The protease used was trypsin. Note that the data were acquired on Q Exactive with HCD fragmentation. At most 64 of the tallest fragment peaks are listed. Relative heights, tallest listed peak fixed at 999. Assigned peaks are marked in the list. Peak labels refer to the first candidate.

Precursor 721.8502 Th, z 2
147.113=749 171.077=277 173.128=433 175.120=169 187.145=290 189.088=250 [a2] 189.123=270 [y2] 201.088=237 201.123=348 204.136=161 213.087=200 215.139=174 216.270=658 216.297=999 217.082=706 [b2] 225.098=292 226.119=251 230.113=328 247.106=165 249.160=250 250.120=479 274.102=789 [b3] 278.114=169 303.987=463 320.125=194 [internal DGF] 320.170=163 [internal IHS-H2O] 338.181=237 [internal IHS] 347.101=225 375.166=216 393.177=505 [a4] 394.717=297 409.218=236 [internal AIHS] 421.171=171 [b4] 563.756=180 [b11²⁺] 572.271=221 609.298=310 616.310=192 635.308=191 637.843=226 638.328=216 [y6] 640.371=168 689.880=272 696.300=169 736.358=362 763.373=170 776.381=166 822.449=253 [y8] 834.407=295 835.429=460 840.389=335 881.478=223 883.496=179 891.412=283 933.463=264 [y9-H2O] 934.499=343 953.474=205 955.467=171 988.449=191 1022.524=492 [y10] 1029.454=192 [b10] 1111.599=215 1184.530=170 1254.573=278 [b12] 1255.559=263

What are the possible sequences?
1) TDGFAEAIHSPQVA (99%)

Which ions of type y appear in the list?
y2, y6, y8 and y10.

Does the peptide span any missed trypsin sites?
Missed cleavages: none.

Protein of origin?
Nucleoprotein TPR (TPR, A0AAA9T4R9), residues 2219 to 2232.